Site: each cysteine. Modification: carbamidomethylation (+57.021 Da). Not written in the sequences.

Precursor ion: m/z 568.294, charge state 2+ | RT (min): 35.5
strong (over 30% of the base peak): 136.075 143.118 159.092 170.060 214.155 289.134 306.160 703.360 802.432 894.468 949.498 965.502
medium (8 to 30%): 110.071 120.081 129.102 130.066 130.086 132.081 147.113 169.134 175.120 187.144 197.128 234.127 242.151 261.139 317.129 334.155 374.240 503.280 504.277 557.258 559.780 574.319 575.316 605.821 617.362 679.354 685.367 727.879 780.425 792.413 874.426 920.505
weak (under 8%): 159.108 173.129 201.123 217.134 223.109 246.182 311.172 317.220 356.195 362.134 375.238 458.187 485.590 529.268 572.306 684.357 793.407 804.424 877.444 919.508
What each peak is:
147.113,y1 +K
246.182,y2 +V
317.220,y3 +A
374.240,y4 +G
503.280,y5 +E
574.319,y6 +A
703.360,y7 +E
802.432,y8 +V
949.498,y9 +F
334.155,b2 +WF
129.102,y1-H2O
130.086,y1-NH3
306.160,a2
559.780,p-NH3^2+
120.081,imm F
159.092,imm W
Suggested sequence: WFVEAEGAVK (prob. 0.99)
Matched intensity: 39%; Bond coverage: 9 of 9; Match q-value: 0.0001; Precursor neutral mass: 1134.573 Da; Order taken from the database: none

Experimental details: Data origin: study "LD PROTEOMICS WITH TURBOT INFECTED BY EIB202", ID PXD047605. Material from Scophthalmus maximus was analysed. Experimental condition: material: liver lipid droplets; time: 48 hours post-injection; treatment: PBS injection (control). The enzyme used for digestion was trypsin. For these measurements the instrument was Q Exactive HF and fragmentation was done by HCD.